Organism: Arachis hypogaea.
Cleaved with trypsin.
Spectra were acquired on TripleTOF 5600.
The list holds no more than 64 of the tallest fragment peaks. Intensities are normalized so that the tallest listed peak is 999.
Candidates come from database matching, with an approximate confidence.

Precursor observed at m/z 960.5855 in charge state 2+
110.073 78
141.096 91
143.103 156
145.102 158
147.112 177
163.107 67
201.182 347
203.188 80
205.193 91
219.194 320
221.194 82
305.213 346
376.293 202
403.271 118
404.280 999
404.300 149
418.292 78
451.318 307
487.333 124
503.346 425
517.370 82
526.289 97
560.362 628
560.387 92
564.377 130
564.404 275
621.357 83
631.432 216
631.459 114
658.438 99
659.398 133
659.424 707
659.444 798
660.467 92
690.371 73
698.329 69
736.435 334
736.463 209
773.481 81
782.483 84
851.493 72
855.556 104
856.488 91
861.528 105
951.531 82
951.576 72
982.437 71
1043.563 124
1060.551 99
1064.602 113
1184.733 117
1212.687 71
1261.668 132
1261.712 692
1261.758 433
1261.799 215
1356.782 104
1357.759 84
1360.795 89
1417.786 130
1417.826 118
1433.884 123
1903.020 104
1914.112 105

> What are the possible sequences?
(itraq8)-VVGVPVTLN(deam)GDLK(itraq8), 99%

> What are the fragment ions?
y1 (451.318), y2 (564.404), y4 (736.463), y5 (851.493), y9 (1261.712), y10 (1360.795), y11 (1417.826), b1 (404.280), b2 (503.346), b3 (560.362), b4 (659.444), b6 (855.556), b9 (1184.733), b11 (1356.782), a1 (376.293), precursor-H2O++ (951.576), internal-PVTLN(deam) (526.289), cleaved tag (305.213)

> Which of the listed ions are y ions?
y1, y2, y4, y5, y9, y10 and y11.

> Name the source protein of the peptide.
Pyrophosphate--fructose 6-phosphate 1-phosphotransferase subunit alpha (PFP-ALPHA, A0A445B0R4), residues 275 to 287.

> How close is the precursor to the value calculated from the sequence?
Since the calculated m/z is 960.5849, the error works out to +0.6 ppm.

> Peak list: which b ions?
b1, b2, b3, b4, b6, b9 and b11.